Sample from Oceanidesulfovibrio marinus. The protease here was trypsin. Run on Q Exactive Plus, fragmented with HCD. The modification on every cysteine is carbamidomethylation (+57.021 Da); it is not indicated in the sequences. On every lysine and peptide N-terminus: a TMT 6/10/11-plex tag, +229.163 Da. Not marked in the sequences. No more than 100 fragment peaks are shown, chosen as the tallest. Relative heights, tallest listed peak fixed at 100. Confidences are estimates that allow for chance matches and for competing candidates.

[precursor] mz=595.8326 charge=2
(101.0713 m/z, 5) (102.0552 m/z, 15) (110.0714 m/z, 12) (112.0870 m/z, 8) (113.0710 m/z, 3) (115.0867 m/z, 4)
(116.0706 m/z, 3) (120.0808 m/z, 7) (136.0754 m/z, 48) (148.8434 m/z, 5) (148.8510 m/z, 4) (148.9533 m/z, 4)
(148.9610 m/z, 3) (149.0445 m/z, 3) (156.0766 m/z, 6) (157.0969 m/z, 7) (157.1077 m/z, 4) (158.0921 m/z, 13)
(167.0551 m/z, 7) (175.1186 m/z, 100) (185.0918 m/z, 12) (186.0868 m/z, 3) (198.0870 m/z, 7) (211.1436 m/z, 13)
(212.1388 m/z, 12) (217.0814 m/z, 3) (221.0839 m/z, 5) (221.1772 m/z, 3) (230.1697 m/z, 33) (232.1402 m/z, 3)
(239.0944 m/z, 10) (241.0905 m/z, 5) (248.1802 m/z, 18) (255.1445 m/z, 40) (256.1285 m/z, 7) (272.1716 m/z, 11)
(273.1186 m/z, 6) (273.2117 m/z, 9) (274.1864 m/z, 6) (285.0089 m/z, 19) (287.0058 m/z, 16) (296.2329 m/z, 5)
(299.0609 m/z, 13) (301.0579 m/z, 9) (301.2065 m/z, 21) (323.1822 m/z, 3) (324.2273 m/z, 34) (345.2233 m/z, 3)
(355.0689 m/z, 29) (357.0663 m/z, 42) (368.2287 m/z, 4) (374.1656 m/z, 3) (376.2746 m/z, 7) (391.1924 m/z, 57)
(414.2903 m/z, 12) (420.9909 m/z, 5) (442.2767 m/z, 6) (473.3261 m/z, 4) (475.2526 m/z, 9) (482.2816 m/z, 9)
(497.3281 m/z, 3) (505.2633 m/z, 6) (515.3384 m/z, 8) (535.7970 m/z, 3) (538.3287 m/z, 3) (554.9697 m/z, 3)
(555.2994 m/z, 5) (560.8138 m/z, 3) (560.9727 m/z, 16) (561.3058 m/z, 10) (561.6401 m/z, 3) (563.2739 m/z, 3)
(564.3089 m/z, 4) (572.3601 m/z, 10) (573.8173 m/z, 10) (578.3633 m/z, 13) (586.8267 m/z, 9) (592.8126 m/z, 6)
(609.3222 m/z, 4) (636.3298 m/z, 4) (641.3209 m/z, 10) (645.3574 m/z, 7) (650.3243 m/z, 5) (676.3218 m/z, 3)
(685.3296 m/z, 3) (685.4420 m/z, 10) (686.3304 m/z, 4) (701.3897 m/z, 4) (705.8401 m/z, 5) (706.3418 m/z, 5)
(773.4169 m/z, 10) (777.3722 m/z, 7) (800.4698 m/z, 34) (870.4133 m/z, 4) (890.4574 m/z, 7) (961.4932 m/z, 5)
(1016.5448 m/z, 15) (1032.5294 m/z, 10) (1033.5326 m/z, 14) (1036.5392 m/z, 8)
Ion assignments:
imm(R-NH3): 112.09
y1-H2O: 157.11
y1-NH3: 158.09
y1: 175.12
whole tag: 230.17
y2-NH3: 273.12
a1: 273.21
b1: 301.21
y3-NH3: 374.17
y3: 391.19
b2: 414.29
b3-H2O: 497.33
b3: 515.34
b4: 572.36
p-H2O^2: 586.83
y6: 676.32
b5: 685.44
y7: 777.37
b6: 800.47
y8: 890.46
b8: 1016.54
Putative peptide: ALTGIDTDR (confident, 99%)
Formula: C47[13C]4H88N13[15N]O18 | Calculated mass: 1189.6506 Da | Share of listed intensity explained: 35% | Backbone bonds with an ion: 7 of 8 | Precursor neutral mass: 1189.651 Da